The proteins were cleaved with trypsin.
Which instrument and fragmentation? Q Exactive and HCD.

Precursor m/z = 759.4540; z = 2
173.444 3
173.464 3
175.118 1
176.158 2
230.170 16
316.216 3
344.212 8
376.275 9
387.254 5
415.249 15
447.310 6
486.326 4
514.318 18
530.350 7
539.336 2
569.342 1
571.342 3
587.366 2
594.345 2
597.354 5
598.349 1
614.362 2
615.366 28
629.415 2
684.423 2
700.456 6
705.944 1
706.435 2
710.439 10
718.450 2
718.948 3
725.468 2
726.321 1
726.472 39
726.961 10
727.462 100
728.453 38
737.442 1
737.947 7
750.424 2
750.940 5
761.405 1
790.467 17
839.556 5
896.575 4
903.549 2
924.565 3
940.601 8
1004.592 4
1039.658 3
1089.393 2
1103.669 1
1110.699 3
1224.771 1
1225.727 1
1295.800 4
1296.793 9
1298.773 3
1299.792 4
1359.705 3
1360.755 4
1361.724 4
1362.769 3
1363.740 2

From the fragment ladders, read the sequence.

For the precursor at m/z 759.4540 in charge state 2+, the neutral mass is 1516.893 Da.

Start at 19.018 (water plus a proton) and follow the y series from the C-terminus:
y1 376.275: +357.257 = K(+229.16)
y2 447.310: +71.035 = A
y3 594.345: +147.035 = M(+15.99)
y5 790.467: +196.122 = a gap that fits P + V (order open)
y6 903.549: +113.082 = L/I
y7 1004.592: +101.043 = T
y8 1103.669: +99.077 = V
How far from the last y ion to MH+? 414.23 = a gap that fits A + N, or G + Q, after taking off the terminal +229.16 (order open)

b series, N-terminal residue first, counted from a proton (1.007):
b1 344.212: +343.205 = N with the terminal +229.16
b2 415.249: +71.037 = A
b3 514.318: +99.069 = V
b4 615.366: +101.048 = T
b5 728.453: +113.087 = L/I
b7 924.565: +196.112 = a gap that fits P + V (order open)
From the end of the b ladder to the whole peptide (MH+, less water): 575.33 = a stretch of undetermined residues

That gives (+229.16)-NAVTL<gap 196.112>M(+15.99)AK(+229.16); these steps do not settle the rest. Read L as L or I.

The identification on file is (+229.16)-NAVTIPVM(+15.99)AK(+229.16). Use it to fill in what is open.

PV weighs 196.121, for the gap of 196.112.
The peptide's calculated mass is 1516.905 Da.

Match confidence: probable
Assignments:
y1+: 376.275
y2+: 447.310
y3+: 594.345
y5+: 790.467
y6+: 903.549
y7+: 1004.592
y8+: 1103.669
b1+: 344.212
b2+: 415.249
b3+: 514.318
b4+: 615.366
b5+: 728.453
b7+: 924.565
y3-CH4SO+: 530.350
y4-CH4SO+: 629.415
y5-CH4SO+: 726.472
y6-CH4SO+: 839.556
y7-CH4SO+: 940.601
y9-CH4SO+: 1110.699
b4-H2O+: 597.354
b5-H2O+: 710.439
a1+: 316.216
a2+: 387.254
a3+: 486.326
a4+: 587.366
a5+: 700.456
a7+: 896.575
precursor-CH4SO++: 727.462
precursor-NH3++: 750.940
whole tag: 230.170